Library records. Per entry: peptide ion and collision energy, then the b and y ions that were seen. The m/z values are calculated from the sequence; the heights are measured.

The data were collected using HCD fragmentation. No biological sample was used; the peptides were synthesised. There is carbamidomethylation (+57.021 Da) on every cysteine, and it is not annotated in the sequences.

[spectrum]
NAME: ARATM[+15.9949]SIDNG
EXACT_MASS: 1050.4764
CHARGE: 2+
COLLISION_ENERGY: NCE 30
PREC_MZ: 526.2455
Ion m/z	Intensity %	Annotation
190.082	43	y2
228.146	7	b2
274.136	11	b5(2+)
305.109	26	y3
317.652	22	b6(2+)
374.195	10	b7(2+)
400.230	9	b4
431.708	8	b8(2+)
547.266	54	b5
634.298	94	b6
747.382	100	b7
862.409	79	b8

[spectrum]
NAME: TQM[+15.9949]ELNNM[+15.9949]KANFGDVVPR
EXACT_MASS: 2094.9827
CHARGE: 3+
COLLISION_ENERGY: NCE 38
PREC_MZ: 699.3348
Ion m/z	Intensity %	Annotation
175.119	26	y1
186.124	2	y3(2+)
230.114	59	b2
272.172	77	y2
371.240	26	y3
377.149	9	b3
470.309	100	y4
506.192	6	b4
551.804	8	y10(2+)
585.336	19	y5
619.276	4	b5
625.322	3	y11(2+)
642.357	69	y6
682.343	7	y12(2+)
739.364	3	y13(2+)
789.425	45	y7
903.468	75	y8
974.505	91	y9
1102.600	27	y10

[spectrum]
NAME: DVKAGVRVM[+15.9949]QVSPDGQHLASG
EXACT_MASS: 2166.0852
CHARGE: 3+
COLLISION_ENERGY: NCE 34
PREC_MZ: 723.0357
Ion m/z	Intensity %	Annotation
163.071	60	y2
215.103	60	b2
234.108	20	y3
343.198	20	b3
363.716	10	b7(2+)
414.235	100	b4
441.209	30	y9(2+)
484.251	90	y5
550.798	30	b10(2+)
600.332	30	b11(2+)
643.848	60	b12(2+)
669.331	80	y7
692.374	20	b13(2+)
749.888	40	b14(2+)
778.398	40	b15(2+)
842.428	80	b16(2+)
877.436	30	y17(2+)
881.411	90	y9
912.955	50	y18(2+)
968.443	50	y10
972.530	10	b9
977.002	30	y19(2+)
1199.656	10	b11
1286.688	10	b12

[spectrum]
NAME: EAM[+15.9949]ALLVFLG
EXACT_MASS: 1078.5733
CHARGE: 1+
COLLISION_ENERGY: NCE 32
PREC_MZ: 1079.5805
Ion m/z	Intensity %	Annotation
189.123	1	y2
201.087	2	b2
336.192	2	y3
348.122	37	b3
419.159	68	b4
532.244	100	b5
645.328	65	b6
744.396	23	b7
891.464	6	b8

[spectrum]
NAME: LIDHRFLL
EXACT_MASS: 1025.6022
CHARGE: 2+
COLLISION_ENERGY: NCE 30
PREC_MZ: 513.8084
Ion m/z	Intensity %	Annotation
132.102	16	y1
227.175	16	b2
245.186	8	y2
342.202	6	b3
343.211	12	y5(2+)
391.719	24	b6(2+)
400.724	33	y6(2+)
448.261	30	b7(2+)
457.266	43	y7(2+)
548.355	10	y4
635.362	7	b5
685.414	51	y5
782.431	12	b6
800.441	100	y6
895.515	4	b7
913.525	16	y7

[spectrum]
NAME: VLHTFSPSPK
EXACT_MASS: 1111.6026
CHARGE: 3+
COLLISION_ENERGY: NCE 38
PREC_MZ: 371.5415
Ion m/z	Intensity %	Annotation
147.113	34	y1
214.629	8	y4(2+)
244.166	100	y2
331.198	25	y3
350.219	21	b3
428.250	14	y4
450.732	2	y8(2+)
451.266	5	b4
515.282	8	y5
662.351	3	y6
763.398	8	y7

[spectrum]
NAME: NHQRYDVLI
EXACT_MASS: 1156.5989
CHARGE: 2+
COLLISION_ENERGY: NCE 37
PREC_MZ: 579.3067
Ion m/z	Intensity %	Annotation
132.102	9	y1
245.186	10	y2
252.109	23	b2
268.638	2	b4(2+)
350.170	2	b5(2+)
380.168	3	b3
407.683	100	b6(2+)
457.217	12	b7(2+)
522.285	3	y8(2+)
536.269	3	b4
778.446	3	y6
814.359	92	b6
906.504	14	y7
913.427	27	b7
1026.512	5	b8

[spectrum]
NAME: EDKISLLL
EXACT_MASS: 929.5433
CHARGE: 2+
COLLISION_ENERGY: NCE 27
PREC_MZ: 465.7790
Ion m/z	Intensity %	Annotation
132.102	100	y1
245.077	1	b2
245.186	33	y2
343.690	3	b6(2+)
373.172	3	b3
486.256	6	b4
573.288	6	b5
686.372	54	b6
686.481	5	y6
799.456	29	b7

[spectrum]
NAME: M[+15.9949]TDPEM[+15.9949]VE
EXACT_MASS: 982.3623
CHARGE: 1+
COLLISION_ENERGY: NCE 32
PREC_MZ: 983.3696
Ion m/z	Intensity %	Annotation
148.060	2	y1
249.090	37	b2
364.117	33	b3
394.164	37	y3
461.170	6	b4
523.207	4	y4
590.213	26	b5
620.260	100	y5
735.287	8	y6
737.248	17	b6
836.316	12	b7

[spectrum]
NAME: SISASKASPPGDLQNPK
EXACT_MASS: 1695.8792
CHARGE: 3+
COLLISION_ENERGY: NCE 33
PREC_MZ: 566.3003
Ion m/z	Intensity %	Annotation
147.113	3	y1
201.123	43	b2
244.166	25	y2
288.155	6	b3
358.208	16	y3
434.730	16	y8(2+)
483.256	39	y9(2+)
486.267	8	y4
574.320	1	b6
599.351	20	y5
626.338	7	y12(2+)
645.357	4	b7
669.854	11	y13(2+)
670.346	5	b14(2+)
705.373	5	y14(2+)
714.378	18	y6
732.389	16	b8
748.889	47	y15(2+)
771.400	25	y7
868.452	64	y8
965.505	100	y9
1052.537	41	y10
1123.574	24	y11

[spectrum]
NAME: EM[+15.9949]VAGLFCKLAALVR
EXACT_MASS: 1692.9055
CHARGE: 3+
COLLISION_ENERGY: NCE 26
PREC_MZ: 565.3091
Ion m/z	Intensity %	Annotation
175.119	2	y1
265.176	1	y5(2+)
274.187	3	y2
277.085	11	b2
376.154	4	b3
385.766	4	y7(2+)
387.271	6	y3
458.309	20	y4
465.781	8	y8(2+)
529.346	24	y5
539.315	27	y9(2+)
595.858	10	y10(2+)
617.296	1	b6
624.368	90	y11(2+)
642.430	10	y6
659.887	100	y12(2+)
709.421	74	y13(2+)
770.525	3	y7
782.939	1	y14(2+)
930.555	2	y8

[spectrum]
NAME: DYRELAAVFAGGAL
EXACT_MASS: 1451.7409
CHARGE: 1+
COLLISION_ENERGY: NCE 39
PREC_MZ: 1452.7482
Ion m/z	Intensity %	Annotation
279.098	32	b2
435.199	25	b3
564.241	18	b4
677.325	8	b5
748.362	9	b6
819.400	15	b7
918.468	8	b8
1065.536	5	b9
1174.658	8	y12
1337.721	100	y13

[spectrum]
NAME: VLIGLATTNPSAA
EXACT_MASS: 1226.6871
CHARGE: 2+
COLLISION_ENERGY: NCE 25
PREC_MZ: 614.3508
Ion m/z	Intensity %	Annotation
161.092	51	y2
213.160	82	b2
248.124	5	y3
326.244	20	b3
345.177	100	y4
383.265	34	b4
459.220	9	y5
496.349	41	b5
560.267	4	y6
567.386	33	b6
661.315	12	y7
668.434	12	b7
732.352	16	y8
769.482	7	b8
883.525	58	b9
902.458	11	y10
1015.542	9	y11
1067.609	12	b11

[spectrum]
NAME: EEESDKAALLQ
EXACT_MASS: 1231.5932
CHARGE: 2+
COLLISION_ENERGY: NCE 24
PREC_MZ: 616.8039
Ion m/z	Intensity %	Annotation
147.076	100	y1
259.092	20	b2
260.160	34	y2
373.245	5	y3
388.135	6	b3
475.167	3	b4
487.227	20	b9(2+)
543.769	27	b10(2+)
590.194	4	b5
718.289	2	b6
789.326	4	b7
845.473	9	y8
860.363	17	b8
973.447	49	b9
1086.531	43	b10